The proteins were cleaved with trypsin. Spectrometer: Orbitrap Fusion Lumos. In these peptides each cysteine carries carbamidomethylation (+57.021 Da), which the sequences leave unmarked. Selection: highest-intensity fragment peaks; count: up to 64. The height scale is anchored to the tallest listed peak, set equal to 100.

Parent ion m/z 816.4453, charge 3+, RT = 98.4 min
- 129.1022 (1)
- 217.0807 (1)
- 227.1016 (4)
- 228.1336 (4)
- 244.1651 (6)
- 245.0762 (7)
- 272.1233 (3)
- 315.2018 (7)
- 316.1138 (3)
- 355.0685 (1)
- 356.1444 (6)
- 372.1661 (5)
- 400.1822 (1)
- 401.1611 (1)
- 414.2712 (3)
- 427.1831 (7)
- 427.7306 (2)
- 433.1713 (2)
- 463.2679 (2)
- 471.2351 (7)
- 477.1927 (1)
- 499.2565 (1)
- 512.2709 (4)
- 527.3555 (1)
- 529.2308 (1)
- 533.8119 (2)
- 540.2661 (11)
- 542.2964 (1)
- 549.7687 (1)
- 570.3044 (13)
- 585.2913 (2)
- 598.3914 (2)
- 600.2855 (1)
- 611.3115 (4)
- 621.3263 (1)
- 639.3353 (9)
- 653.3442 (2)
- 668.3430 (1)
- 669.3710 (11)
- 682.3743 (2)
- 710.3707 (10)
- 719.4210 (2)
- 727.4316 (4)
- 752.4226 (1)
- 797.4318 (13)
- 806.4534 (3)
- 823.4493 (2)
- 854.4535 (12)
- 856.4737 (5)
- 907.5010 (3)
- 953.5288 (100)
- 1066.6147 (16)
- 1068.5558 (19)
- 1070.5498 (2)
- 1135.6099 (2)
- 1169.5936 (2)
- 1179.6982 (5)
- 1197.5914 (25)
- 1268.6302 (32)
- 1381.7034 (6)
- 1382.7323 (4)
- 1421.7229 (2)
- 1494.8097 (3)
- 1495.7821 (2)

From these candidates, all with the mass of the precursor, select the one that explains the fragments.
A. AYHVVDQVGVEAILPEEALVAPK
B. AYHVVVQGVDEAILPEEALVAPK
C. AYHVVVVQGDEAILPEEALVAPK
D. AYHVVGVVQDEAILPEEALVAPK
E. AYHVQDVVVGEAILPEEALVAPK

Option B.

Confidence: 99%
Fragment matches: {"129.1022": "y1-H2O+", "217.0807": "int. DE-CO", "227.1016": "int. PE", "228.1336": "int. VQ", "244.1651": "y2+", "245.0762": "int. DE", "272.1233": "int. GVD", "315.2018": "y3+", "316.1138": "int. DEA", "356.1444": "int. PEE", "372.1661": "b3+", "400.1822": "int. QGVD", "414.2712": "y4+", "427.1831": "int. PEEA", "427.7306": "b8++", "471.2351": "b4+", "527.3555": "y5+", "533.8119": "y10++", "540.2661": "int. PEEAL", "570.3044": "b5+", "598.3914": "y6+", "639.3353": "int. PEEALV", "669.3710": "b6+", "727.4316": "y7+", "797.4318": "b7+", "854.4535": "b8+", "856.4737": "y8+", "953.5288": "b9+", "1066.6147": "y10+", "1068.5558": "b10+", "1169.5936": "a11+", "1179.6982": "y11+", "1197.5914": "b11+", "1268.6302": "b12+", "1381.7034": "b13+", "1494.8097": "b14+"}